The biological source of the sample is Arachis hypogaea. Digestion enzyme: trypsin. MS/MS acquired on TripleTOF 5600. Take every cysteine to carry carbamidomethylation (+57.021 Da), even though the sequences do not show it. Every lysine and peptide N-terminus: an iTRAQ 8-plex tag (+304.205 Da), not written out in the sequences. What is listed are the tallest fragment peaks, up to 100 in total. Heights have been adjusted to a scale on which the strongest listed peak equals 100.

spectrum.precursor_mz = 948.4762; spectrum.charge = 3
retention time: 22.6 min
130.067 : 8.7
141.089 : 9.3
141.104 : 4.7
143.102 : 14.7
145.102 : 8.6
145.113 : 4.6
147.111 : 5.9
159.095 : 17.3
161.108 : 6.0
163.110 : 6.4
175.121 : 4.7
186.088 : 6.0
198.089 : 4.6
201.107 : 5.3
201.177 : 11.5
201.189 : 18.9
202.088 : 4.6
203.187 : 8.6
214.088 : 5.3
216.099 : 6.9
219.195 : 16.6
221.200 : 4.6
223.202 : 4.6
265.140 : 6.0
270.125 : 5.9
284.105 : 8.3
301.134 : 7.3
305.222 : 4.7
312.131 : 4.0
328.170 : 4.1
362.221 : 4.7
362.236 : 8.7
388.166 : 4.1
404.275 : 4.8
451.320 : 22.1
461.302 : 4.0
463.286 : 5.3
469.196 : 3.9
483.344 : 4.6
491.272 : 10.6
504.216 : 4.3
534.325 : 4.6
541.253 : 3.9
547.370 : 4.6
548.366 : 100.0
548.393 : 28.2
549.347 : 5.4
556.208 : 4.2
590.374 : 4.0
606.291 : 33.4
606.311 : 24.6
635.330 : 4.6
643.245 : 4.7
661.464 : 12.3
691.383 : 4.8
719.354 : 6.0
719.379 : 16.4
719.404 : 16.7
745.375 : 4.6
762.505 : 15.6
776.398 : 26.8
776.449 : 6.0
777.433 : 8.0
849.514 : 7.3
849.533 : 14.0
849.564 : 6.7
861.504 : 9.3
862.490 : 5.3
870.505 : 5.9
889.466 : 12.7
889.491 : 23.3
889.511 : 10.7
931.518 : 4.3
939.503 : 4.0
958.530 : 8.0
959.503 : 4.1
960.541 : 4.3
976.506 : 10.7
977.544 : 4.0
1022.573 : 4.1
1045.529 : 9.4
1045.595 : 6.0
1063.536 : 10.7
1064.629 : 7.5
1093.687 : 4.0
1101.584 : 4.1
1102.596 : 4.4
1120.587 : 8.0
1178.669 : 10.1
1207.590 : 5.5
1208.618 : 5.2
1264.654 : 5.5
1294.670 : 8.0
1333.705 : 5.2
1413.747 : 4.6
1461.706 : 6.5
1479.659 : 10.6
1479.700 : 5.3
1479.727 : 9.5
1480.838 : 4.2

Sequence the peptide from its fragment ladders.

The precursor ion (m/z 948.4762, charge 3+) has a neutral mass of 2842.407 Da.

Here is the y series, read from the C-terminus and starting from water plus a proton (19.018):
y1 451.320: +432.302 = K(+304.21)
y2 548.366: +97.046 = P
y3 661.464: +113.098 = L/I
y4 762.505: +101.041 = T
y5 849.533: +87.028 = S
y7 1064.629: +215.096 = tentatively N + T, or Q + S, order unknown
y8 1178.669: +114.040 = N
Last y ion to MH+: 1664.75 = a gap, not read here

b series (read from the N-terminus; start 1.007, a proton):
b1 362.236: +361.229 = G with the terminal +304.21
b2 491.272: +129.036 = E
b3 606.311: +115.039 = D
b4 719.379: +113.068 = L/I
b5 776.398: +57.019 = G
b6 889.491: +113.093 = L/I
b7 976.506: +87.015 = S
b8 1063.536: +87.030 = S
b10 1207.590: +144.054 = tentatively G + S, order unknown

Joining the ladders at b 1207.590 and y 1178.669: 458.16 = a gap, not read here

Sequence with mass gaps: GEDLGLSS(144.054 Da)(458.16 Da)N(215.096 Da)STLPK. Each L may be isoleucine.

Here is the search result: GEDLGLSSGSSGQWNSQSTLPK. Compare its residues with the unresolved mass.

144.054 Da is GS, whose residues add up to 144.053.
458.16 Da is SGQW, whose residues add up to 458.191.
215.096 Da is SQ, whose residues add up to 215.091.
The peptide's calculated mass is 2842.456 Da.

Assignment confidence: confident
Ions assigned:
  186.088 internal GQ
  198.089 internal SQ-H2O
  216.099 internal SQ
  301.134 internal WN
  362.236 b1
  388.166 internal WNS
  451.320 y1
  463.286 a2
  491.272 b2
  548.366 y2
  606.311 b3
  661.464 y3
  719.379 b4
  762.505 y4
  776.398 b5
  849.533 y5
  861.504 a6
  889.491 b6
  958.530 b7-H2O
  960.541 y6-NH3
  976.506 b7
  1045.529 b8-H2O
  1063.536 b8
  1064.629 y7
  1102.596 b9-H2O
  1120.587 b9
  1178.669 y8
  1207.590 b10
  1294.670 b11
  1333.705 b12-H2O
  1461.706 b13-H2O
  1479.727 b13